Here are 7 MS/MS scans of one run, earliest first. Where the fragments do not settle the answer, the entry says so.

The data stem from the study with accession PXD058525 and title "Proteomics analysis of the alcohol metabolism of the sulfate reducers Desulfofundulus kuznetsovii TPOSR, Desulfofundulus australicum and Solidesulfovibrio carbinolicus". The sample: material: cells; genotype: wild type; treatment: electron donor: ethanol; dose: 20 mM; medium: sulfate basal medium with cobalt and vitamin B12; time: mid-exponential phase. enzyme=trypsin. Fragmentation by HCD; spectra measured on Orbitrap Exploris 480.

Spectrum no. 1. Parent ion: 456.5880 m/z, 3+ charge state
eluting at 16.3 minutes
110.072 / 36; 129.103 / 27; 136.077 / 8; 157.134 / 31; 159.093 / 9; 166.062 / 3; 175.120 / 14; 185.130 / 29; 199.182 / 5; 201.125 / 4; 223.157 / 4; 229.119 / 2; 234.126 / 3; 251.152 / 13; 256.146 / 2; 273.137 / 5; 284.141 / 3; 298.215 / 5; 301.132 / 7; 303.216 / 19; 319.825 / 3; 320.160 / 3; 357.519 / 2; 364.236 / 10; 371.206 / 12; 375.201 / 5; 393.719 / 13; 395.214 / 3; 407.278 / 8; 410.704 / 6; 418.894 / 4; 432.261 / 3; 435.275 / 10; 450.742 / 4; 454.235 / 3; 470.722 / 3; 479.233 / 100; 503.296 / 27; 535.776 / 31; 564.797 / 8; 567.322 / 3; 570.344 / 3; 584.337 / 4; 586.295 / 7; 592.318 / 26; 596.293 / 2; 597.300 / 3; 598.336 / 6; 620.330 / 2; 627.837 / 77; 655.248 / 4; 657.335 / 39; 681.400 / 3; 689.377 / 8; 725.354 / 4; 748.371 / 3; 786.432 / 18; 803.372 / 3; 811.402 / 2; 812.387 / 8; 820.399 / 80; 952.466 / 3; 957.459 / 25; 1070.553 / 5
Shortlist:
  IALLHYAD(-h2o)GEKR: 0.80
  IALLHYADGE(-h2o)KR: 0.05
Fragment matches, taking the likeliest candidate:
479.23 → y8++
820.40 → y7
627.84 → y11++
657.34 → y6
110.07 → immonium H
157.13 → a2
535.78 → y9++
185.13 → b2
592.32 → y10++
957.46 → y8
303.22 → y2
175.12 → y1
251.15 → LH internal
364.24 → LLH internal
435.28 → ALLH internal
136.08 → immonium Y
586.30 → y5
301.13 → HY internal
410.70 → y7++
1070.55 → y9
298.22 → b3
273.14 → HY-CO internal
223.16 → LH-CO internal
418.89 → y11+++
432.26 → y3
470.72 → y8-NH3++
395.21 → y10+++
803.37 → y7-NH3
357.52 → y9+++

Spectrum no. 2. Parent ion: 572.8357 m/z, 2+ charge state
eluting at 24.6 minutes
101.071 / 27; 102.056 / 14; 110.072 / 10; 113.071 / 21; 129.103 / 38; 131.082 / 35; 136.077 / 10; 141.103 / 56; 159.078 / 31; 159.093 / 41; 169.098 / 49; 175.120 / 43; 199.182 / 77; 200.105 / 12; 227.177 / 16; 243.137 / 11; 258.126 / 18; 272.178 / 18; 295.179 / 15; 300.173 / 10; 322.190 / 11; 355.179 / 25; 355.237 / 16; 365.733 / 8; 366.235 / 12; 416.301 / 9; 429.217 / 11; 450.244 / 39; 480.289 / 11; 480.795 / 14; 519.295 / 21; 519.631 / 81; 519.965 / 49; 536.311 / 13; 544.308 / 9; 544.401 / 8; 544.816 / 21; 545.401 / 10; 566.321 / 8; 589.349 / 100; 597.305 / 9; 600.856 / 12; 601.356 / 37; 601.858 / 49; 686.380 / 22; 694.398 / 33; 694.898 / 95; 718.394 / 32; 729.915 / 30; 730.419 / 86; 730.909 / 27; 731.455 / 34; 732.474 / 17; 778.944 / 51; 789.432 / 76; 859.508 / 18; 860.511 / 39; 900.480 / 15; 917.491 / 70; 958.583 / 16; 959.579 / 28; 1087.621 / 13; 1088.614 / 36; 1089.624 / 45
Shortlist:
  LIQAEPAVFR picked at isotope +1: 0.99
Molecular formula: C53H86N14O14 | Explained intensity: 28%
Fragment matches:
589.35 → y5
199.18 → a2
789.43 → y7
917.49 → y8
175.12 → y1
450.24 → y8-H2O++
718.39 → y6
101.07 → immonium Q
227.18 → b2
355.24 → b3
295.18 → y5++
102.06 → immonium E
322.19 → y2

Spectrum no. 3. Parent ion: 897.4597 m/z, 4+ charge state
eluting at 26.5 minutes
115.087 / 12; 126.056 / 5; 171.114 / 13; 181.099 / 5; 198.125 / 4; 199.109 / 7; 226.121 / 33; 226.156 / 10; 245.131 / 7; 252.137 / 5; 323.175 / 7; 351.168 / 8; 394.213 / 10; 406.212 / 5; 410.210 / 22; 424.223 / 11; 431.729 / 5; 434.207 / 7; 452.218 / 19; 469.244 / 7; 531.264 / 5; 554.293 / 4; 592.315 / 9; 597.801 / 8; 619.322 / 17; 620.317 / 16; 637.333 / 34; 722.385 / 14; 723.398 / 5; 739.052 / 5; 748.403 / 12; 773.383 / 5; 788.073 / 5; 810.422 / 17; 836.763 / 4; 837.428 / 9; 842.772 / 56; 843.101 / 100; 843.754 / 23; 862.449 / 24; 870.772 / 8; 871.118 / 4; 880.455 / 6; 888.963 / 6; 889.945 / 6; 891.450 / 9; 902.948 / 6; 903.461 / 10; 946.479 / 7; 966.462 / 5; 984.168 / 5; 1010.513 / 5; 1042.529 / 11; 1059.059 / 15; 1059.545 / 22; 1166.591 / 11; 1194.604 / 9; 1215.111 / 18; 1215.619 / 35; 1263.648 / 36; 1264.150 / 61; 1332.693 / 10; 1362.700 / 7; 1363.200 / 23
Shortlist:
  QPAATPAPQPTPPPAQEKPPHDGPLVEDSPKPFF picked at isotope +1: 0.90
Molecular formula: C165H245N41O49 | Explained intensity: 76%
Fragment matches:
843.10 → y23+++ iso1
1264.15 → y23++ iso1
842.77 → y23+++
1263.65 → y23++
1215.62 → y22++ iso1
637.33 → b7
226.12 → b2
862.45 → b9
1363.20 → y25++ iso1
410.21 → y3
1059.55 → b31+++
452.22 → b5-NH3
1215.11 → y22++
619.32 → b7-H2O
810.42 → y22+++
722.39 → y6
171.11 → TP-CO internal
1042.53 → b11-H2O
424.22 → PQPT internal
1166.59 → y21++
1332.69 → y12
394.21 → PAPQ internal
226.16 → KP internal
592.32 → PAPQPT internal
837.43 → y7
351.17 → b4-NH3
199.11 → TP internal
245.13 → PF internal
323.18 → PQP internal
1362.70 → y25++
469.24 → b5
889.95 → y16++
181.10 → TP-H2O internal
966.46 → y8
198.13 → a2
554.29 → PAQEK internal

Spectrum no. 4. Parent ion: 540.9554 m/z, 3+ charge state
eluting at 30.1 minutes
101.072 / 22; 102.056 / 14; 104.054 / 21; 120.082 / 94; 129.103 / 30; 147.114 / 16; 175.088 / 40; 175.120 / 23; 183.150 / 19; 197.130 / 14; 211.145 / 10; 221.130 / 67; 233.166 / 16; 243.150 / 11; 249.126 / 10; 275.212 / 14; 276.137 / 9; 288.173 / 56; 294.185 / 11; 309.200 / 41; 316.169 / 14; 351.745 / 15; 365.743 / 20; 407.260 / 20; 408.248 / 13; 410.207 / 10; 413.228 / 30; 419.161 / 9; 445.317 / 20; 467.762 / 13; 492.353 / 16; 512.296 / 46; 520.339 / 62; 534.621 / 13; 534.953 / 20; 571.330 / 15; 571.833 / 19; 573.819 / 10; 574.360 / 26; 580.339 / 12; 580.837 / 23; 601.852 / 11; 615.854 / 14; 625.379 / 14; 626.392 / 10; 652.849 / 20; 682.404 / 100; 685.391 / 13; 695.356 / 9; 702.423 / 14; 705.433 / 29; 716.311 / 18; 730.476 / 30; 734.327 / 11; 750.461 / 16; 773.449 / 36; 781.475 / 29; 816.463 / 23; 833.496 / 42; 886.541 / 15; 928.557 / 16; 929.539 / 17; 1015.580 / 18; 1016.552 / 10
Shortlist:
  W(ox)LSAMELAQEGLKK picked at isotope +1: 0.99
Molecular formula: C72H118N18O22S | Explained intensity: 32%
Fragment matches:
288.17 → a2
175.09 → a1
773.45 → y7
129.10 → y1-H2O
574.36 → y5
101.07 → immonium Q
104.05 → immonium M
652.85 → y12++
445.32 → y4
534.95 → precursor-NH3+++
1015.58 → y9
716.31 → b6-H2O
147.11 → y1
886.54 → y8
702.42 → y6
102.06 → immonium E
275.21 → y2
316.17 → b2
685.39 → y6-NH3
534.62 → precursor-H2O+++
734.33 → b6
573.82 → y10++
419.16 → SAME internal

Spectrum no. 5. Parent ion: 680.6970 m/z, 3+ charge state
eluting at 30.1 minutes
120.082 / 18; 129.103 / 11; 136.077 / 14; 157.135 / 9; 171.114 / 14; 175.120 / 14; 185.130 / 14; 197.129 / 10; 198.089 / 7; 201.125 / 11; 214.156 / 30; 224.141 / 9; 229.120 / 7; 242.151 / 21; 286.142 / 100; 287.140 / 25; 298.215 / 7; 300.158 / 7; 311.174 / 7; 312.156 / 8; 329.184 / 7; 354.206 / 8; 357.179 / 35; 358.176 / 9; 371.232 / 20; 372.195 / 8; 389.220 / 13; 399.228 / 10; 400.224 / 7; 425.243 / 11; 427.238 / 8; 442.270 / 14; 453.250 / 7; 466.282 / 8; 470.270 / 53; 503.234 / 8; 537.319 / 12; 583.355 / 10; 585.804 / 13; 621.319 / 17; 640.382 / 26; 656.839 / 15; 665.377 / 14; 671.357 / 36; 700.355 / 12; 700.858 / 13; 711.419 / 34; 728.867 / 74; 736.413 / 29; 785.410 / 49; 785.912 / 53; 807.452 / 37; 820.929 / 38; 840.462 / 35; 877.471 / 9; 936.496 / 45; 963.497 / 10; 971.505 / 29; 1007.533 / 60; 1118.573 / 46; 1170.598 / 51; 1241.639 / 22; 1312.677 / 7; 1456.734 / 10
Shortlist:
  LGDLALGSAAYAEAAQAYKR picked at isotope +1: 0.99
Molecular formula: C90H143N25O29 | Explained intensity: 65%
Fragment matches:
286.14 → b3
728.87 → y14++
1007.53 → y9
785.91 → y15++ iso1
1170.60 → y10
785.41 → y15++
936.50 → y8
820.93 → y16++
807.45 → y7
357.18 → GDLA internal
736.41 → y6
1241.64 → y11
242.15 → ALG internal
371.23 → a4
621.32 → y11++
656.84 → y12++
175.12 → y1
171.11 → b2
136.08 → immonium Y
185.13 → LA internal
665.38 → y5
700.86 → y13++ iso1
585.80 → y10++
537.32 → y4
700.36 → y13++
201.13 → DL-CO internal
583.36 → b6
963.50 → y19++
1456.73 → y14
399.23 → b4
157.14 → LA-CO internal
877.47 → y17++
466.28 → y3
329.18 → ALGS internal
300.16 → DLA internal
1312.68 → y12
298.22 → LAL internal
229.12 → DL internal

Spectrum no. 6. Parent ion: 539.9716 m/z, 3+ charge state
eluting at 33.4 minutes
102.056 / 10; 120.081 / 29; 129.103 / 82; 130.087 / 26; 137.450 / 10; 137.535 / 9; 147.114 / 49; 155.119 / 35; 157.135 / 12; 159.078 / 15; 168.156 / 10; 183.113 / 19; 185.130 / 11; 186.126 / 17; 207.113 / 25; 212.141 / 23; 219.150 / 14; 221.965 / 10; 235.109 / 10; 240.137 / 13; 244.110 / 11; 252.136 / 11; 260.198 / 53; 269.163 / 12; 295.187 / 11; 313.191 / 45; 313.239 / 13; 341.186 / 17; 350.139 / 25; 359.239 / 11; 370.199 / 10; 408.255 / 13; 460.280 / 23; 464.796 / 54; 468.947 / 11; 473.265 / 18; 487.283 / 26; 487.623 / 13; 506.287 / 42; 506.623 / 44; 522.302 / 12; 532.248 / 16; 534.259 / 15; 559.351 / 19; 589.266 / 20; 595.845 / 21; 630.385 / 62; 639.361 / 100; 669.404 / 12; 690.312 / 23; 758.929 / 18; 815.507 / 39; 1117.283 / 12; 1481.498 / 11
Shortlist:
  TGT(-h2o)VSFDIGKAVAELK: 0.85
Molecular formula: C73H120N18O23 | Explained intensity: 75%
Fragment matches:
639.36 → y12++
129.10 → y1-H2O
630.39 → y6
464.80 → y9++
260.20 → y2
147.11 → y1
313.19 → a4
506.62 → y15+++ iso1
506.29 → y15+++
815.51 → y8
155.12 → T(-h2o)V-CO internal
120.08 → immonium F
487.28 → y14+++
130.09 → y1-NH3
207.11 → SF-CO internal
350.14 → SFD internal
460.28 → y4
690.31 → b7
595.85 → y11++
559.35 → y5
183.11 → T(-h2o)V internal
758.93 → y15++
341.19 → b4
186.13 → GK internal
159.08 → b2
408.26 → y8++
240.14 → GT(-h2o)V internal
235.11 → SF internal
102.06 → immonium E

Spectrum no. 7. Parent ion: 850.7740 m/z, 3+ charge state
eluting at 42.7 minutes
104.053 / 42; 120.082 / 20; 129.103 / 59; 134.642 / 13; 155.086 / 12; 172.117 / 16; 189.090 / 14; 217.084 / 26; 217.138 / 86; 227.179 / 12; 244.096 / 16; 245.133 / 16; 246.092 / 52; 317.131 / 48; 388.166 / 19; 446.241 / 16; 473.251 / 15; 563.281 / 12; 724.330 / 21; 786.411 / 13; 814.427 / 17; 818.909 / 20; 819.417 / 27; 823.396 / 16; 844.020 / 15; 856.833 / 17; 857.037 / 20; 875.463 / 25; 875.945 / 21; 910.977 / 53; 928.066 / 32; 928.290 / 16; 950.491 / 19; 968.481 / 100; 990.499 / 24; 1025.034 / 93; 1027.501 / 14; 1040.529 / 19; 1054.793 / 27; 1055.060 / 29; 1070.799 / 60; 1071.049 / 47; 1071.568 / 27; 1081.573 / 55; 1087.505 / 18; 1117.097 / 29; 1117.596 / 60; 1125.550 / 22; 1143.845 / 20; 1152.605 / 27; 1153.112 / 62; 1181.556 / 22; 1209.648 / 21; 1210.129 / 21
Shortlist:
  MNAALLDALGRELGPGFVYDEAAR picked at isotope +1: 0.99
Molecular formula: C112H177N31O35S | Explained intensity: 52%
Fragment matches:
968.48 → y18++
1025.03 → y19++
1153.11 → y22++ iso1
1117.60 → y21++ iso1
1081.57 → y20++
910.98 → y17++
246.09 → b2
317.13 → b3
104.05 → immonium M
1117.10 → y21++
819.42 → y15++ iso1
1152.61 → y22++
875.46 → y16++
1181.56 → y11
724.33 → y6
1209.65 → y23++
818.91 → y15++
120.08 → immonium F
388.17 → b4
446.24 → y4
823.40 → y7
1027.50 → y9